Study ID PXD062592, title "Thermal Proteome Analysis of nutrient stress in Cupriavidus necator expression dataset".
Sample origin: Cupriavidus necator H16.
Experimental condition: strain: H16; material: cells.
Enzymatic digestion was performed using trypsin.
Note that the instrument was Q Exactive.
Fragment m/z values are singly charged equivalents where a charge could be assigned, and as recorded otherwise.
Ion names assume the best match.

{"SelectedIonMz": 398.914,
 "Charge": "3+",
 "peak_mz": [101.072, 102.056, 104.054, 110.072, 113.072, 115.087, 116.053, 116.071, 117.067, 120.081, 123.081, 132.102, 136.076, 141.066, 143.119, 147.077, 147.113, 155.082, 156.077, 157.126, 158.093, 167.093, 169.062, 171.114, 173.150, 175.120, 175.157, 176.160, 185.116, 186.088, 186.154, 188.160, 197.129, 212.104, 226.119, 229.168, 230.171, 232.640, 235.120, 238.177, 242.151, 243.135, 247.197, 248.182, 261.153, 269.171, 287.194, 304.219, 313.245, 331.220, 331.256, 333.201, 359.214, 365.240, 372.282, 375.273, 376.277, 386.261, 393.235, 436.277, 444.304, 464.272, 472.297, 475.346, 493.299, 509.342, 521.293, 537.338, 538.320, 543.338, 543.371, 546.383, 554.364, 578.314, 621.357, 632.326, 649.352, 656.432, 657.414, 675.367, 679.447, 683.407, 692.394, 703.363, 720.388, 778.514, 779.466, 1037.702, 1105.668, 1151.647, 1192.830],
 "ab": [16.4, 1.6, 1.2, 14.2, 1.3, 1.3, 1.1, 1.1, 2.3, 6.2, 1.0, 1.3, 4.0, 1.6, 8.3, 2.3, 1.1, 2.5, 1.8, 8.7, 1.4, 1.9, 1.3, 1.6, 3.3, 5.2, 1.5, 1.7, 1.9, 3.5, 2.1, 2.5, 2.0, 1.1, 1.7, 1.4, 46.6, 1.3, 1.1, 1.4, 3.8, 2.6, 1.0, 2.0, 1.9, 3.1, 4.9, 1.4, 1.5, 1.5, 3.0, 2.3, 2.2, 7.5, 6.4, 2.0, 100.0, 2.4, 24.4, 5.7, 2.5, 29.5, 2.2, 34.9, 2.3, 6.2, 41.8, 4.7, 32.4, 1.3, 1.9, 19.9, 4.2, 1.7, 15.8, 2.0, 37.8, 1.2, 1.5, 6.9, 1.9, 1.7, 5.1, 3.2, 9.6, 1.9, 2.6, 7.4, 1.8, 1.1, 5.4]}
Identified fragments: {"y1": 376.277, "y2": 475.346, "y2^2": 238.177, "y3": 546.383, "b1": 393.235, "b2": 464.272, "b3": 521.293, "b4": 649.352, "b5": 720.388, "y4-H2O": 656.432, "y4-NH3": 657.414, "b4-NH3": 632.326, "b5-NH3": 703.363, "a1": 365.240, "a2": 436.277, "a3": 493.299, "a4": 621.357, "a5": 692.394, "int AV-CO": 143.119, "int GQ-CO": 158.093, "int AV": 171.114, "int GQ": 186.088, "imm. Q": 101.072, "imm. Y": 136.076, "intact tag": 230.171}
Rank 1: [TMT6plex]-YAGQAVK[TMT6plex]
Match probability: 99%
PTMs: a TMT 6/10/11-plex tag on the N-terminus and a TMT 6/10/11-plex tag on K7 | Theoretical neutral mass: 1193.7174 Da | Matched intensity: 67% | Source protein: Co-chaperonin GroES (groES, Q0KDR8) | Location: 70-76 | Protein's organism: Cupriavidus necator | Measured neutral mass: 1193.720 Da